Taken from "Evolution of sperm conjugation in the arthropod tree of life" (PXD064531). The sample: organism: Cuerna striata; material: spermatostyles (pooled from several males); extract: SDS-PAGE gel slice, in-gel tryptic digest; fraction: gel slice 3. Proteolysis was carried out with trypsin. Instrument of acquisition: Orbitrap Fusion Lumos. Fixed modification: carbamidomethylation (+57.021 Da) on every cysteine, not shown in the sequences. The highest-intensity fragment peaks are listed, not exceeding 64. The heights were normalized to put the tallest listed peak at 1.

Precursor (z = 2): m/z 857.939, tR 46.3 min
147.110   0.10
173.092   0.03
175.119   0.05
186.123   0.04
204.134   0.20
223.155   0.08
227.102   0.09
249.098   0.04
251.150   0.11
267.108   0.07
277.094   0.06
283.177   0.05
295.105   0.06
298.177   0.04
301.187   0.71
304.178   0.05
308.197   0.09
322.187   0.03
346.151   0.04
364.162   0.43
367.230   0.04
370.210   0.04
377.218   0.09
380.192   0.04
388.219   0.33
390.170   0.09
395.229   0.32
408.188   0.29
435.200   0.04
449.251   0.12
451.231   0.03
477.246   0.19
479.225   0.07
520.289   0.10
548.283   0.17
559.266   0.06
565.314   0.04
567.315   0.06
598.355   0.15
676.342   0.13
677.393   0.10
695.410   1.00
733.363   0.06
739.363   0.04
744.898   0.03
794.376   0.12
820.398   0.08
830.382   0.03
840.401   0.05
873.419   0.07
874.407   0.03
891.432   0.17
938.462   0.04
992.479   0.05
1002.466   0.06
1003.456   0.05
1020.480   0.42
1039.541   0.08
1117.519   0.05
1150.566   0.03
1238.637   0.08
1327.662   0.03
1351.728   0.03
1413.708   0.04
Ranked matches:
#1 PEHLAQGSAEPPLSPGK - high, 99%
Matched intensity: 81%
Bonds covered: 13 of 16
Residues the ladder does not order: P1-E2, P12-L13, G16-K17
Marked peaks:
| m/z | ion |
|---|---|
| 204.134 | y2 +GK |
| 301.187 | y3 +P |
| 388.219 | y4 +S |
| 598.355 | y6 +PL |
| 695.410 | y7 +P |
| 1039.541 | y11 |
| 1238.637 | y13 +AQ |
| 1351.728 | y14 +L |
| 744.898 | y15++ +H |
| 227.102 | b2 +PE |
| 364.162 | b3 +H |
| 477.246 | b4 +L |
| 548.283 | b5 +A |
| 676.342 | b6 +Q |
| 733.363 | b7 +G |
| 820.398 | b8 +S |
| 891.432 | b9 +A |
| 1020.480 | b10 +E |
| 1117.519 | b11 +P |
| 559.266 | b11++ |
| 1327.662 | b13 +PL |
| 186.123 | y2-H2O |
| 283.177 | y3-H2O |
| 370.210 | y4-H2O |
| 677.393 | y7-H2O |
| 1150.566 | y12-NH3 |
| 346.151 | b3-H2O |
| 873.419 | b9-H2O |
| 874.407 | b9-NH3 |
| 1002.466 | b10-H2O |
| 1003.456 | b10-NH3 |
| 449.251 | a4 |
| 520.289 | a5 |
| 992.479 | a10 |
| 223.155 | int HL-CO |
| 249.098 | int EH-H2O |
| 251.150 | int HL |
| 267.108 | int EH |
| 298.177 | int PLS |
| 308.197 | int PPL |
| 322.187 | int HLA |
| 380.192 | int EHL |
| 395.229 | int PPLS |
| 451.231 | int EHLA |